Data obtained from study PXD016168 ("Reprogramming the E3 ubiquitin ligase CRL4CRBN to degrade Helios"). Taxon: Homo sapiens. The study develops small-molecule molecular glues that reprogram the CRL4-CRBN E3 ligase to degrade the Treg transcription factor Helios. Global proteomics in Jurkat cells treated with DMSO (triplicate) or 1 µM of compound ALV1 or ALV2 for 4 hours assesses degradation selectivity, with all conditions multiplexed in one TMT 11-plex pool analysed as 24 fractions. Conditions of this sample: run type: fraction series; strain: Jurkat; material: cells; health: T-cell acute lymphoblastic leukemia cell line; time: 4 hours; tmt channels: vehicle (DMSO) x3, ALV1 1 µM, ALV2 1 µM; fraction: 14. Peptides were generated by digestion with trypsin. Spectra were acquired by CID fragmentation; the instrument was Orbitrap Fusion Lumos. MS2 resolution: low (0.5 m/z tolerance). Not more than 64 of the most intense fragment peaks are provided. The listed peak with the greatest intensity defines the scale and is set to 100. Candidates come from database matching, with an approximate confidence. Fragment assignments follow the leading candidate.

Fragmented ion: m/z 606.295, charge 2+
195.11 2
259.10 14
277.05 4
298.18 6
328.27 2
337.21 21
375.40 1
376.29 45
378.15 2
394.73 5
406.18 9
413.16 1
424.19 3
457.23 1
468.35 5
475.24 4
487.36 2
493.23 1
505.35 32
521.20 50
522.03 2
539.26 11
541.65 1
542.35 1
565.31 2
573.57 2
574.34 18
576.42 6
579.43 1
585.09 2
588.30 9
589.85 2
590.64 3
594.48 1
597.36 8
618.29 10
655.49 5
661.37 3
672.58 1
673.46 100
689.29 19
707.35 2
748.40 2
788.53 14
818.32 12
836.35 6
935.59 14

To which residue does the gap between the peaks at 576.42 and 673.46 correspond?
The residue mass of proline (P) is 97.05, which matches the gap of 97.04.

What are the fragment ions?
ion	m/z
y1 +K(tmt)	376.29
y2 +E	505.35
y3 +A	576.42
y4 +P	673.46
y4++	337.21
y5 +D	788.53
y5++	394.73
y6 +F	935.59
y6++	468.35
b2 +EM(ox)	277.05
b3 +F	424.19
b4 +D	539.26
b6 +PA	707.35
b7 +E	836.35
y2-H2O	487.36
y4-H2O	655.49
b2-H2O	259.10
b3-H2O	406.18
b4-H2O	521.20
b5-H2O	618.29
b6-H2O	689.29
b7-H2O	818.32
precursor-H2O++	597.36
b4-H2O iso1	522.03

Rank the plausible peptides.
1. EM(ox)FDPAEK(tmt) (0.99)

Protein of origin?
Caspase-6 (CASP6, P55212), residues 29 to 36.

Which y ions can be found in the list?
y1, y2, y3, y4, y5 and y6.

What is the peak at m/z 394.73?
Ion y5++ is the peak at m/z 394.73: the last 5 residues (DPAEK), charge 2+.

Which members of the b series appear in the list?
b2, b3, b4, b6 and b7.